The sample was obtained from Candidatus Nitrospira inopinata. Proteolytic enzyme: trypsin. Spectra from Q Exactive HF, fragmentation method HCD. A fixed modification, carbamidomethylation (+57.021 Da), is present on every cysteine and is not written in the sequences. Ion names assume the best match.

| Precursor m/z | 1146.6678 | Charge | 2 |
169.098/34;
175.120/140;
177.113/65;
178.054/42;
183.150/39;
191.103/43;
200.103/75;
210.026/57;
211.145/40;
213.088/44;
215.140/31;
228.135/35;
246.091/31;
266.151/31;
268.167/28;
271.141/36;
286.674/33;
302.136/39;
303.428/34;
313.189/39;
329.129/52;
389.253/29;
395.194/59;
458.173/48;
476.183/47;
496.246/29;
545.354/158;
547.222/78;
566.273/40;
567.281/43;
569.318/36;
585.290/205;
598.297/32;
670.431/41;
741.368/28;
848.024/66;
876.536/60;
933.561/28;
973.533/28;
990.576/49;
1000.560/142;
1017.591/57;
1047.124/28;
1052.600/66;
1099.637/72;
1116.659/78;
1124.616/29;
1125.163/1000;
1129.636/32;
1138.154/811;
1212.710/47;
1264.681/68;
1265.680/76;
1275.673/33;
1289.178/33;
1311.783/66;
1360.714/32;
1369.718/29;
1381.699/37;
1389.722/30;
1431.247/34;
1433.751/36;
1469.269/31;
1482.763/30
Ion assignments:
- y1, 175.120
- b2, 200.103
- int. IGG, 228.135
- int. PGL, 268.167
- b3, 313.189
- y3, 389.253
- y4, 545.354
- b7, 598.297
- y15(2+), 848.024
- y16(2+), 876.536
- y17(2+), 933.561
- y19(2+), 990.576
- y8-NH3, 1000.560
- y8, 1017.591
- y20(2+), 1047.124
- y9-NH3, 1099.637
- y9, 1116.659
- p-NH3(2+), 1138.154
- y10-NH3, 1212.710
- y11-NH3, 1311.783
Peptide: (carb)-GVIGGNGPGLVVIVPFIDRLTR (prob. 40%)
Observed mass: 2291.321 Da